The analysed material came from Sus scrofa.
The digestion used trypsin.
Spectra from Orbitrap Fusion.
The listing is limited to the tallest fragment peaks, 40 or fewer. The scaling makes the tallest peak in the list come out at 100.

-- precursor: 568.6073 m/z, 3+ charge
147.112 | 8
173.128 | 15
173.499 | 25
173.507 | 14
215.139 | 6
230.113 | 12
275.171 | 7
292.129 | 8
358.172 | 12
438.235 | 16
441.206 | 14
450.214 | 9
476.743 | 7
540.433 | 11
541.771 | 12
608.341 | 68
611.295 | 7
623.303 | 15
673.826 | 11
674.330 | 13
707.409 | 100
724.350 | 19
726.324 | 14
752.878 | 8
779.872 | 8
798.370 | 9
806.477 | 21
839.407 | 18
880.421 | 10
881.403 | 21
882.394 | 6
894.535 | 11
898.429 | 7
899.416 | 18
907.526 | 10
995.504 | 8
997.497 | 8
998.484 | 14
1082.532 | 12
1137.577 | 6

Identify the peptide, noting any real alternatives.
AGQTTYSGVIDC(+58.01)FRK
Probability: 0.99
Next best: nothing close

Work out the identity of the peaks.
{"147.112": "y1", "358.172": "b4", "441.206": "b5-H2O", "541.771": "y9 2+", "611.295": "y4", "623.303": "y10 2+", "673.826": "y11 2+", "674.330": "y11 2+ M+1", "724.350": "y12 2+", "726.324": "y5", "779.872": "y13-NH3 2+", "839.407": "y6", "995.504": "y8", "1082.532": "y9"}
Probable second peptide in the scan: NKDPLNDTVVGLYQK (3+, m/z 568.64): y2 275.171, y3 438.235, y5 608.341, y6 707.409, y7 806.477, b8 898.429, y8 907.526, b9 997.497